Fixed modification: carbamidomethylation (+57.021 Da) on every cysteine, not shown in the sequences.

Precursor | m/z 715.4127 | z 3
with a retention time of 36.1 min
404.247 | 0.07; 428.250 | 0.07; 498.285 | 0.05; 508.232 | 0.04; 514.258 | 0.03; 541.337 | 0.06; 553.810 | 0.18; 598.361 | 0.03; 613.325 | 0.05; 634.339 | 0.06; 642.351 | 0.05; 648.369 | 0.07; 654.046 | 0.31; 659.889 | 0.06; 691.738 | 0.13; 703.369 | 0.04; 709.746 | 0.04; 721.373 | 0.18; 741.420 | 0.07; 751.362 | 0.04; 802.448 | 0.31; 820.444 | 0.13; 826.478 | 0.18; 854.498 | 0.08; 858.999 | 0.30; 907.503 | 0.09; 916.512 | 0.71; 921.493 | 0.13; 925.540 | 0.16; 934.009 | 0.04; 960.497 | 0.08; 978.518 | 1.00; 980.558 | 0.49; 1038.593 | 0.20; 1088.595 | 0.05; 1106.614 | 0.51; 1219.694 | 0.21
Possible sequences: {"ALKDLGLDVIKGTVSTEGSIK": "99%"}
PTMs: none; Elemental formula: C94H166N24O32; Mass error: +2.9 ppm; Explained intensity: 84%; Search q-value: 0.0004; Observed mass: 2143.216 Da; Order not fixed by the main ion series: L7-D8, T16-E17, G18-K21
Annotated peaks:
404.247 | 0.07 [y4]; 428.250 | 0.07 [b4]; 498.285 | 0.05 [n/a]; 508.232 | 0.04 [n/a]; 514.258 | 0.03 [n/a]; 541.337 | 0.06 [b5]; 553.810 | 0.18 [y11++]; 598.361 | 0.03 [b6]; 613.325 | 0.05 [n/a]; 634.339 | 0.06 [y6]; 642.351 | 0.05 [n/a]; 648.369 | 0.07 [n/a]; 654.046 | 0.31 [n/a]; 659.889 | 0.06 [y13++]; 691.738 | 0.13 [y20+++]; 703.369 | 0.04 [y7-H2O]; 709.746 | 0.04 [precursor-NH3+++]; 721.373 | 0.18 [y7]; 741.420 | 0.07 [n/a]; 751.362 | 0.04 [n/a]; 802.448 | 0.31 [y16++]; 820.444 | 0.13 [y8]; 826.478 | 0.18 [b8]; 854.498 | 0.08 [n/a]; 858.999 | 0.30 [y17++]; 907.503 | 0.09 [y18-H2O++]; 916.512 | 0.71 [y18++]; 921.493 | 0.13 [y9]; 925.540 | 0.16 [b9]; 934.009 | 0.04 [b19-H2O++]; 960.497 | 0.08 [y10-H2O]; 978.518 | 1.00 [y10]; 980.558 | 0.49 [y19++]; 1038.593 | 0.20 [n/a]; 1088.595 | 0.05 [y11-H2O]; 1106.614 | 0.51 [y11]; 1219.694 | 0.21 [y12]

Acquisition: The analysed material came from Arabidopsis thaliana. Sample conditions: strain: Col-0; time: 2.5 weeks growth; medium: soil, 16 hour photoperiod. The proteins underwent trypsin digestion. The spectra were recorded on Q Exactive.